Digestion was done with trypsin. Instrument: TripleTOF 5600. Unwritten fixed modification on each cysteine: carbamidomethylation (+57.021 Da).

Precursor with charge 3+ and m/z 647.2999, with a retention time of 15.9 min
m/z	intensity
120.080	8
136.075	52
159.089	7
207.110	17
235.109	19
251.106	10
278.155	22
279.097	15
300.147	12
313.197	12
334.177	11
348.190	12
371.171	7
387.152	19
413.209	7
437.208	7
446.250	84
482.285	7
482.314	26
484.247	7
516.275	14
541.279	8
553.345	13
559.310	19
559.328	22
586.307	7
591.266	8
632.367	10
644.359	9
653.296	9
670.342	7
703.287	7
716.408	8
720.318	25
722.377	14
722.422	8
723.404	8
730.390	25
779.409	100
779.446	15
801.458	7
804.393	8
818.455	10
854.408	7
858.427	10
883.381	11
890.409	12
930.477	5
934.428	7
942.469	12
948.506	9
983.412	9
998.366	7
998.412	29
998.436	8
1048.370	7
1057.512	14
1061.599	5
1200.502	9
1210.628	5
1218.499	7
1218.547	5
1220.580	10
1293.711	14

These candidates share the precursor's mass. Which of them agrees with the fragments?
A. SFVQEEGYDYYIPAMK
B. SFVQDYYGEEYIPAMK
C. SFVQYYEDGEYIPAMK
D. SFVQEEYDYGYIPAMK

Result: D, SFVQEEYDYGYIPAMK. How many b and y ions does each candidate match? 10 for A, 7 for B, 7 for C and 15 for D.

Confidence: almost certain
Labelled peaks:
120.080 → imm. F
136.075 → imm. Y
207.110 → a2
235.109 → b2
278.155 → y2
279.097 → internal-YD
334.177 → b3
387.152 → internal-QEE
446.250 → y4
559.328 → y5
591.266 → b5
703.287 → b6-NH3
720.318 → b6
722.377 → y6
779.409 → y7
883.381 → b7
942.469 → y8
998.412 → b8
1057.512 → y9
1200.502 → b10-H2O
1218.499 → b10
1220.580 → y10